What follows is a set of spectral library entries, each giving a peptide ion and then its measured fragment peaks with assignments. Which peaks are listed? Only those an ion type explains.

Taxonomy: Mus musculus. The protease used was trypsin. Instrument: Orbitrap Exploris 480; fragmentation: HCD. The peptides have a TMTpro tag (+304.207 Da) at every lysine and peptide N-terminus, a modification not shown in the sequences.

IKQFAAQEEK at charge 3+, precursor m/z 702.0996
(120.0817, 11)[immonium F]  (305.2166, 100)[whole tag]  (390.3069, 38)[a1]  (418.3019, 68)[b1]  (425.8073, 12)[b2++]  (451.3238, 87)[y1]  (489.8369, 17)[b3++]  (562.3555, 20)[y2-H2O]  (563.3695, 25)[b4++]  (580.3677, 46)[y2]
(598.8910, 37)[b5++]  (634.4083, 11)[b6++]  (709.4110, 44)[y3]  (837.4684, 27)[y4]  (850.6085, 10)[b2]  (908.5085, 32)[y5]  (979.5438, 14)[y6]
Confidence: 99%